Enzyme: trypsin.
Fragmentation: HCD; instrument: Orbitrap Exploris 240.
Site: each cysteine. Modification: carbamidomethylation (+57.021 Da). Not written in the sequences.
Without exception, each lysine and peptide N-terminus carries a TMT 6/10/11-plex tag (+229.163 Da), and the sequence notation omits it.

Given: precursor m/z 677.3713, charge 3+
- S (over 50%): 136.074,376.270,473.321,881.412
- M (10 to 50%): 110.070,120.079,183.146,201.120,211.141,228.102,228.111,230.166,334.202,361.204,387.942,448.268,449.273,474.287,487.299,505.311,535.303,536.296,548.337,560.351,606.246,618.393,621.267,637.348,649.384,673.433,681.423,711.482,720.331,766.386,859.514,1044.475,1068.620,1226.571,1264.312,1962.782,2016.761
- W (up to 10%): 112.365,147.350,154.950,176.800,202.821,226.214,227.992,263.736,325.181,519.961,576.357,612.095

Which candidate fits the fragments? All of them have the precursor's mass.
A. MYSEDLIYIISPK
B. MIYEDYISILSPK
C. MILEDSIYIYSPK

(B)
Matched fragment ions of the b and y series: 5 for A, 10 for B and 5 for C.

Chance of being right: 99%
Explained peaks: [(136.07, "immonium Y"), (201.12, "int(IS)"), (230.17, "whole tag"), (361.20, "b1"), (376.27, "y1"), (473.32, "y2"), (474.29, "b2"), (560.35, "y3"), (637.35, "b3"), (673.43, "y4"), (766.39, "b4"), (881.41, "b5"), (1044.48, "b6"), (1226.57, "b8-H2O")]